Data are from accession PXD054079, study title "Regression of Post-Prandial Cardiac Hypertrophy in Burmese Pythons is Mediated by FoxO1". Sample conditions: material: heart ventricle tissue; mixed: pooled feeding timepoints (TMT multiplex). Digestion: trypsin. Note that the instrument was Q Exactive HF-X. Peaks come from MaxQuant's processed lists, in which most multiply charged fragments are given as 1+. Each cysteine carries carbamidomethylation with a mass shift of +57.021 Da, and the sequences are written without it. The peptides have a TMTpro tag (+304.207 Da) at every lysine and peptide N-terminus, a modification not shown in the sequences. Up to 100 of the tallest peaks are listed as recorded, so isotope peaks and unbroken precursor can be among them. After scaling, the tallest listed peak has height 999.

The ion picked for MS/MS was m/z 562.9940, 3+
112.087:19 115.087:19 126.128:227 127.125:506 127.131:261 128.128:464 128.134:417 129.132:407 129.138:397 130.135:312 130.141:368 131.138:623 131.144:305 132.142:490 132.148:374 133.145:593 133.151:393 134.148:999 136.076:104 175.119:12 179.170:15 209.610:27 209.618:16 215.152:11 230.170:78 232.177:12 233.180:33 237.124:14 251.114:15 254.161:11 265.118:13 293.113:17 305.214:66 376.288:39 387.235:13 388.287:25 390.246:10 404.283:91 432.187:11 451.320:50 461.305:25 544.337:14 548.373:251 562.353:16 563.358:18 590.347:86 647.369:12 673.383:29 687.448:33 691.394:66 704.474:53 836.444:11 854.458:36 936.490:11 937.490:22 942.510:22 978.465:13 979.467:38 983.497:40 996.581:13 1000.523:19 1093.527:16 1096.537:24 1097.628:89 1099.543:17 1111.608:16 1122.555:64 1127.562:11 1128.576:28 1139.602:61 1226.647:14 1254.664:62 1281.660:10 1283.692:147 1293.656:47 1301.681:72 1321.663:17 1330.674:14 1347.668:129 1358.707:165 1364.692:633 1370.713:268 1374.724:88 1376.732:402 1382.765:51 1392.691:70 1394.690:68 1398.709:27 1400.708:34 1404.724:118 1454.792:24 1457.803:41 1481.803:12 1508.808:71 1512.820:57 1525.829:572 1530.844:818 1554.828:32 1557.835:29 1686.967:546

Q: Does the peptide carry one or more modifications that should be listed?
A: No reportable modification.

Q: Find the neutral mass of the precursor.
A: 1685.960 Da, calculated as (m/z − 1.00728) × 3.

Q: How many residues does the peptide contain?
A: It contains 9 residues.

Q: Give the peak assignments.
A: 112.087 [imm. R-NH3], 126.128 [reporter ion], 127.125 [reporter ion], 127.131 [reporter ion], 128.128 [reporter ion], 128.134 [reporter ion], 129.132 [reporter ion], 129.138 [reporter ion], 130.135 [reporter ion], 130.141 [reporter ion], 131.138 [reporter ion], 131.144 [reporter ion], 132.142 [reporter ion], 132.148 [reporter ion], 133.145 [reporter ion], 133.151 [reporter ion], 134.148 [reporter ion], 136.076 [imm. Y], 305.214 [tag ion], 376.288 [a(1)], 404.283 [b(1)], 451.320 [y(1)], 461.305 [b(2)], 548.373 [y(2)], 590.347 [b(3)], 673.383 [b(4)-H2O], 687.448 [y(3)-NH3], 691.394 [b(4)], 704.474 [y(3)], 836.444 [b(5)-H2O], 854.458 [b(5)], 983.497 [b(6)], 996.581 [y(5)], 1097.628 [y(6)], 1111.608 [a(7)], 1139.602 [b(7)], 1283.692 [y(8)], 1686.967 [prec]

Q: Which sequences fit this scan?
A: VGETYERPK
Confidence: 99%